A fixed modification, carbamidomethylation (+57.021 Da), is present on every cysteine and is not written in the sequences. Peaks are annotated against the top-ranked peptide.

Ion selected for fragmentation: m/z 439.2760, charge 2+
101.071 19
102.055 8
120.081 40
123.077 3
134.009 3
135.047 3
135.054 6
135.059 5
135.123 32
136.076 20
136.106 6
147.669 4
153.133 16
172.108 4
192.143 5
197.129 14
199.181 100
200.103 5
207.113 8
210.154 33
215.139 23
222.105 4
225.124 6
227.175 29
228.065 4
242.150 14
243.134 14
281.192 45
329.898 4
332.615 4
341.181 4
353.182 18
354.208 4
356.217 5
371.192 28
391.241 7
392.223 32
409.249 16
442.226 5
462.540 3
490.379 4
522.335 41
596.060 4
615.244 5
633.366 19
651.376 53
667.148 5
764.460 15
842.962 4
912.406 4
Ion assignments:
ion	m/z
y1	153.133
y2	210.154
y3	281.192
y4	409.249
y5	522.335
y6	651.376
y7	764.460
b2	227.175
b3	356.217
y1-H2O	135.123
y1-NH3	136.106
y2-H2O	192.143
y4-H2O	391.241
y4-NH3	392.223
y6-H2O	633.366
a2	199.181
QA-CO internal	172.108
QA internal	200.103
LE-CO internal	215.139
LE-H2O internal	225.124
LQ internal	242.150
LE internal	243.134
ELQ-H2O internal	353.182
ELQ internal	371.192
ELQA internal	442.226
imm. Q	101.071
imm. E	102.055
Candidate peptides:
1. LLELQAGK(+6.02) (99%)
Calculated mass: 876.5376 Da
Cleavages seen: 7 of 7
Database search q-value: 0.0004
Organism: Mus musculus
Order taken from the database: none

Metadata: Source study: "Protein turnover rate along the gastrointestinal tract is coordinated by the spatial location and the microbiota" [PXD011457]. Species: Mus musculus. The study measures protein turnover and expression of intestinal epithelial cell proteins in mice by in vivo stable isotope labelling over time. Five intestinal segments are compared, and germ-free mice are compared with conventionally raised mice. Recorded for this sample: treatment: germ-free. enzyme=trypsin. Fragmentation type: HCD.